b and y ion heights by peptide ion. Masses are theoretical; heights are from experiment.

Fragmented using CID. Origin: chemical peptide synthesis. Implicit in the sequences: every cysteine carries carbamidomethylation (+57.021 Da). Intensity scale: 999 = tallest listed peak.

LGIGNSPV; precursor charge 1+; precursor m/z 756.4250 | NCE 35
(215.139 | 75) y2;
(284.197 | 100) b3;
(302.171 | 125) y3;
(341.218 | 50) b4;
(416.214 | 75) y4;
(455.261 | 549) b5;
(473.235 | 150) y5;
(542.293 | 999) b6;
(586.320 | 674) y6;
(639.346 | 125) b7;
(643.341 | 125) y7

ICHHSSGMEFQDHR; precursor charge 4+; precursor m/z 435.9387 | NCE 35
(156.593 | 80) y2++;
(175.119 | 50) y1;
(214.106 | 20) y3++;
(260.447 | 50) b7+++;
(274.122 | 120) b2;
(278.135 | 30) y4++;
(304.127 | 20) b8+++;
(312.178 | 240) y2;
(318.140 | 70) b5++;
(351.670 | 220) y5++;
(361.656 | 50) b6++;
(369.494 | 20) y9+++;
(390.166 | 30) b7++;
(398.505 | 40) y10+++;
(411.181 | 70) b3;
(416.191 | 60) y6++;
(427.205 | 999) y3;
(444.191 | 60) y11+++;
(455.687 | 90) b8++;
(481.711 | 30) y7++;
(489.878 | 619) y12+++;
(510.222 | 100) y8++;
(520.208 | 529) b9++;
(522.879 | 60) b13+++;
(543.221 | 829) y13+++;
(548.240 | 50) b4;
(553.738 | 290) y9++;
(555.263 | 150) y4;
(593.742 | 200) b10++;
(597.254 | 110) y10++;
(657.771 | 30) b11++;
(665.783 | 90) y11++;
(702.332 | 50) y5;
(715.285 | 80) b12++;
(831.374 | 20) y6

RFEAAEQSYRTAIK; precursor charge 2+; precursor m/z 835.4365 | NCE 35
(260.197 | 17) y2;
(304.177 | 33) b2;
(416.701 | 33) b7++;
(432.282 | 50) y4;
(433.219 | 183) b3;
(460.217 | 17) b8++;
(504.257 | 33) b4;
(575.294 | 83) b5;
(588.383 | 33) y5;
(619.799 | 150) b10++;
(670.323 | 67) b11++;
(683.852 | 50) y12++;
(704.336 | 450) b6;
(705.842 | 316) b12++;
(751.446 | 67) y6;
(757.386 | 50) y13++;
(762.384 | 999) b13++;
(838.478 | 50) y7;
(919.427 | 67) b8;
(966.537 | 266) y8;
(1082.490 | 83) b9;
(1095.579 | 33) y9;
(1166.616 | 50) y10;
(1237.654 | 233) y11;
(1238.591 | 216) b10;
(1366.696 | 67) y12;
(1513.765 | 83) y13

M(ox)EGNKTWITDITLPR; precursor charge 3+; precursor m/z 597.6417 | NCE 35
(243.655 | 10) y4++;
(272.172 | 180) y2;
(277.085 | 30) b2;
(288.626 | 30) b5++;
(300.197 | 40) y5++;
(334.107 | 10) b3;
(385.256 | 310) y3;
(408.235 | 130) y7++;
(432.189 | 120) b7++;
(448.150 | 40) b4;
(464.777 | 60) y8++;
(486.303 | 999) y4;
(488.731 | 240) b8++;
(539.255 | 220) b9++;
(557.816 | 70) y9++;
(576.245 | 340) b5;
(653.311 | 450) b11++;
(672.388 | 30) y11++;
(677.292 | 70) b6;
(703.835 | 350) b12++;
(714.414 | 420) y6;
(729.409 | 40) y12++;
(757.920 | 260) y13++;
(760.377 | 80) b13++;
(808.903 | 10) b14++;
(815.462 | 669) y7;
(822.441 | 40) y14++;
(863.372 | 260) b7;
(928.546 | 70) y8;
(976.456 | 210) b8;
(1077.503 | 30) b9;
(1192.530 | 40) b10

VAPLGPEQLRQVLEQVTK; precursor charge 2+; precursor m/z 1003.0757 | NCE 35
(347.229 | 30) y3;
(438.271 | 10) b5;
(475.287 | 60) y4;
(604.330 | 50) y5;
(664.366 | 10) b7;
(701.414 | 20) b13++;
(717.414 | 60) y6;
(735.917 | 20) y12++;
(765.936 | 30) b14++;
(784.444 | 60) y13++;
(812.954 | 120) y14++;
(816.483 | 30) y7;
(829.965 | 130) b15++;
(869.497 | 10) y15++;
(879.499 | 50) b16++;
(905.509 | 20) b9;
(918.023 | 999) y16++;
(930.023 | 20) b17++;
(944.541 | 30) y8;
(953.541 | 70) y17++;
(1061.610 | 40) b10;
(1100.642 | 40) y9;
(1189.669 | 30) b11;
(1213.726 | 30) y10;
(1288.737 | 100) b12;
(1341.785 | 40) y11;
(1401.821 | 130) b13;
(1530.864 | 160) b14;
(1567.880 | 50) y13;
(1624.902 | 50) y14;
(1658.922 | 60) b15;
(1757.991 | 70) b16

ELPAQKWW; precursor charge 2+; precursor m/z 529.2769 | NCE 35
(205.097 | 60) y1;
(243.134 | 50) b2;
(391.176 | 30) y2;
(408.214 | 999) y6++;
(411.224 | 20) b4;
(427.232 | 10) b7++;
(519.271 | 190) y3;
(647.330 | 40) y4;
(667.377 | 10) b6;
(718.367 | 20) y5;
(815.420 | 270) y6;
(853.457 | 70) b7

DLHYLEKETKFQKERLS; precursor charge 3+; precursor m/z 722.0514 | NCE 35
(366.177 | 160) b3;
(375.235 | 50) y3;
(450.235 | 10) b7++;
(454.253 | 60) y7++;
(504.278 | 80) y4;
(518.301 | 30) y8++;
(529.241 | 80) b4;
(565.280 | 30) b9++;
(568.825 | 160) y9++;
(629.327 | 100) b10++;
(632.373 | 140) y5;
(633.346 | 120) y10++;
(642.325 | 80) b5;
(697.394 | 180) y11++;
(702.862 | 280) b11++;
(760.431 | 100) y6;
(761.915 | 130) y12++;
(766.891 | 40) b12++;
(771.367 | 60) b6;
(818.457 | 490) y13++;
(830.938 | 40) b13++;
(895.460 | 50) b14++;
(899.989 | 999) y14++;
(907.500 | 240) y7;
(968.518 | 170) y15++;
(973.510 | 60) b15++;
(1025.060 | 10) y16++;
(1028.505 | 40) b8;
(1030.052 | 50) b16++;
(1035.595 | 30) y8;
(1129.552 | 20) b9;
(1136.642 | 30) y9;
(1257.647 | 20) b10;
(1265.685 | 10) y10

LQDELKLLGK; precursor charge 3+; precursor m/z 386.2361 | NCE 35
(147.113 | 22) y1;
(204.134 | 44) y2;
(215.655 | 22) y4++;
(242.150 | 187) b2;
(279.702 | 22) y5++;
(317.218 | 55) y3;
(336.244 | 505) y6++;
(357.177 | 55) b3;
(364.203 | 11) b6++;
(400.766 | 55) y7++;
(430.302 | 143) y4;
(458.279 | 999) y8++;
(486.219 | 143) b4;
(505.798 | 11) b9++;
(522.308 | 505) y9++;
(558.397 | 33) y5;
(599.304 | 33) b5;
(671.481 | 33) y6;
(727.398 | 11) b6

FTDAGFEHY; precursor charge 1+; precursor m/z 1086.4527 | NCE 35
(319.140 | 100) y2;
(448.183 | 110) y3;
(492.209 | 20) b5;
(595.251 | 70) y4;
(639.277 | 20) b6;
(652.273 | 150) y5;
(723.310 | 649) y6;
(768.320 | 110) b7;
(838.337 | 200) y7;
(905.379 | 999) b8;
(939.384 | 40) y8

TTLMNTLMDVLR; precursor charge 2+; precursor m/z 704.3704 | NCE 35
(203.103 | 30) b2;
(288.203 | 170) y2;
(316.187 | 160) b3;
(387.271 | 140) y3;
(447.227 | 130) b4;
(481.260 | 10) y8++;
(502.298 | 539) y4;
(546.781 | 40) y9++;
(561.270 | 110) b5;
(603.323 | 699) y10++;
(633.339 | 819) y5;
(653.846 | 110) y11++;
(662.318 | 190) b6;
(746.423 | 490) y6;
(775.402 | 100) b7;
(847.471 | 430) y7;
(906.442 | 120) b8;
(961.514 | 999) y8;
(1021.469 | 130) b9;
(1092.554 | 549) y9;
(1120.538 | 80) b10;
(1205.638 | 260) y10;
(1233.622 | 70) b11

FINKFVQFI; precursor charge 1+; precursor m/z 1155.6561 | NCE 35
(375.203 | 60) b3;
(503.298 | 160) b4;
(650.366 | 410) b5;
(749.434 | 689) b6;
(781.461 | 80) y6;
(877.493 | 609) b7;
(895.504 | 130) y7;
(1008.588 | 20) y8;
(1024.562 | 999) b8

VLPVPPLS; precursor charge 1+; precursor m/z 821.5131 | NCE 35
(316.187 | 40) y3;
(409.281 | 20) b4;
(413.239 | 999) y4;
(506.334 | 20) b5;
(609.361 | 559) y6;
(716.471 | 100) b7